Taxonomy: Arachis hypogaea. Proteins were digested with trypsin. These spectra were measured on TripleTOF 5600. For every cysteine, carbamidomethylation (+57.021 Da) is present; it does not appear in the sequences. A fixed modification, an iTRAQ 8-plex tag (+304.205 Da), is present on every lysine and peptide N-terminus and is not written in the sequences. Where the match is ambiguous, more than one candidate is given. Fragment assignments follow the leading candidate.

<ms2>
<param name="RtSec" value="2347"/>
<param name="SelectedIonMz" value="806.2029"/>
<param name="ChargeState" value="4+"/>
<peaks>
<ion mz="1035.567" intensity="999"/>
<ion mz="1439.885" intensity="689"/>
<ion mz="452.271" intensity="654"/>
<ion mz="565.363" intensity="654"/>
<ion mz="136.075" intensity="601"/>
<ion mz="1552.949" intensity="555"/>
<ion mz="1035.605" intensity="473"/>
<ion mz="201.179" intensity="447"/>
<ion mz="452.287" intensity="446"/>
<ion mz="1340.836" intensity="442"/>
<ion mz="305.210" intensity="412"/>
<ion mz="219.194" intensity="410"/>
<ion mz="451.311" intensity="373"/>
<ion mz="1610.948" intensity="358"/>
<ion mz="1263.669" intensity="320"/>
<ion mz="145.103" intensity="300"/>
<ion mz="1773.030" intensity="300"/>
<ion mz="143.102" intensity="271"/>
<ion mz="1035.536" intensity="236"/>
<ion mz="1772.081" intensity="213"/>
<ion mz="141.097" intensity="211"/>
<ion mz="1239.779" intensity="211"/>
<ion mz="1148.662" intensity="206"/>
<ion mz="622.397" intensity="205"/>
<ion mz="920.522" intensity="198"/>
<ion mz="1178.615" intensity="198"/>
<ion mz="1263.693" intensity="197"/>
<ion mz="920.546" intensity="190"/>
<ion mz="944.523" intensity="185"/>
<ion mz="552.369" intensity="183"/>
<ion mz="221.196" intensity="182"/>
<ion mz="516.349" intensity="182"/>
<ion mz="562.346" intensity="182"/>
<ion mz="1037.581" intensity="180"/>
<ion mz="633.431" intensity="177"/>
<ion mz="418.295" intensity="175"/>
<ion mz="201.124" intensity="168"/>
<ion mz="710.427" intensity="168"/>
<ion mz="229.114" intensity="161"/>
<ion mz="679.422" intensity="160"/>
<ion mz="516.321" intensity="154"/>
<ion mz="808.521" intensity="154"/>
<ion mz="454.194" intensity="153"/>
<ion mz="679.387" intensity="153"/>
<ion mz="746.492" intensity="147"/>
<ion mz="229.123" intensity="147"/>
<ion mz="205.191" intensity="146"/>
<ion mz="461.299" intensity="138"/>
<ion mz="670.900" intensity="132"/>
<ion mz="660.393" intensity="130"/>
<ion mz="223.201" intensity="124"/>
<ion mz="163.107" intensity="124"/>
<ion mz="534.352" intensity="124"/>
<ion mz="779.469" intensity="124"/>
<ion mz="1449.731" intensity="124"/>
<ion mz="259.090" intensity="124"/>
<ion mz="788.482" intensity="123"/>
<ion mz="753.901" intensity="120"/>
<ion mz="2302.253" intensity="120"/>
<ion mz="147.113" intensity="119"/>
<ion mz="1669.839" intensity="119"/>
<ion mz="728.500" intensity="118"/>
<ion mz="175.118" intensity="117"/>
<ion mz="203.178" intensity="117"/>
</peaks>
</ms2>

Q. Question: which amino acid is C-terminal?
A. Lysine [K].

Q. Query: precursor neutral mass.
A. Applying (m/z − 1.00728) × 4 yields 3220.782 Da.

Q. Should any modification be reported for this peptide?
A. No modification to report.

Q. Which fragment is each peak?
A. 451.311 -> y(1), 552.369 -> y(2), 710.427 -> y(4), 1239.779 -> y(6), 1340.836 -> y(7), 1439.885 -> y(8), 1037.581 -> y(14)++, 2302.253 -> y(16), 452.287 -> b(1), 565.363 -> b(2), 622.397 -> b(3), 920.546 -> b(6), 1035.567 -> b(7), 1148.662 -> b(8), 1263.693 -> b(9), 1449.731 -> b(11), 1669.839 -> b(13), 534.352 -> y(2)-H2O, 136.075 -> imm(Y), 305.210 -> tag ion

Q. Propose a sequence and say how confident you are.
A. FLGGQLDLDADGYIVTKPGTTK (confidence 0.98)

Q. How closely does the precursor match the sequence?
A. The calculated m/z comes out at 806.2101, for an error of -8.9 ppm.

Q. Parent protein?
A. Thioredoxin reductase (Ahy_Scaffold1g107240, A0A444WV29), residues 300 to 321.

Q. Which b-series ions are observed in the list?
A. b1, b2, b3, b6, b7, b8, b9, b11 and b13.